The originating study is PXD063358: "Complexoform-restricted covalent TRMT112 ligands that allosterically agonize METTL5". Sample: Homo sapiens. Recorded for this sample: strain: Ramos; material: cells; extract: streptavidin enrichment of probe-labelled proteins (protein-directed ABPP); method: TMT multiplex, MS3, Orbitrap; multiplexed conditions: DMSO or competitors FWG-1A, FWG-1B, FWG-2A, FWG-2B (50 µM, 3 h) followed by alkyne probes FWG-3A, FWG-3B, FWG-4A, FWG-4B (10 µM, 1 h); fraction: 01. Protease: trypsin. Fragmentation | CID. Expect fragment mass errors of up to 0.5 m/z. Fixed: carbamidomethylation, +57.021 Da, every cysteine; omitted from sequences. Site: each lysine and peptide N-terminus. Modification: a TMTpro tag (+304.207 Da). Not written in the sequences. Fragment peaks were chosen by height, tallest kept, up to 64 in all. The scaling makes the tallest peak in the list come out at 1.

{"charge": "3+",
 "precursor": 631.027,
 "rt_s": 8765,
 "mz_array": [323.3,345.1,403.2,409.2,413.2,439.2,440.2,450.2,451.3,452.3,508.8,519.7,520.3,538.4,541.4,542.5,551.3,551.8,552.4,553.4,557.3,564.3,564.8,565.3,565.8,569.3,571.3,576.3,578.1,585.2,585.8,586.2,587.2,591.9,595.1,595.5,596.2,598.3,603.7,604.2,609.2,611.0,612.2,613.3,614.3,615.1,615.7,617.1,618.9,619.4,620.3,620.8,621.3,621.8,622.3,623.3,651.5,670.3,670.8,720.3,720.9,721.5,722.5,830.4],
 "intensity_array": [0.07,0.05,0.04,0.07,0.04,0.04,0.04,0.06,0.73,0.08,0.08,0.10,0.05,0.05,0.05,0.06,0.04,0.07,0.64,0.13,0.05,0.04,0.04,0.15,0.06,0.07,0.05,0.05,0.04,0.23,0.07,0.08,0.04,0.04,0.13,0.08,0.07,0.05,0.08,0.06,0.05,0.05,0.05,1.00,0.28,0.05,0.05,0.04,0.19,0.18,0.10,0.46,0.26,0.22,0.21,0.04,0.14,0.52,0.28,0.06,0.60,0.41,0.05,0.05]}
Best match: LNIFDMMAVTK
How sure: high, 90%
Lower-ranked matches: -
PTMs: only the fixed ones | Calculated mass: 1890.0604 Da | Intensity explained: 39% | Backbone bonds with an ion: 5 of 10 | Neutral mass: 1890.059 Da | Residues the ladder does not order: L1-M6
Assignments:
- 451.3: y1 +K
- 552.4: y2 +T
- 651.5: y3 +V
- 519.7: b6++
- 585.2: b7++ +M
- 620.8: b8++ +A
- 670.3: b9++ +V
- 720.9: b10++ +T
- 452.3: y1 13C
- 553.4: y2 13C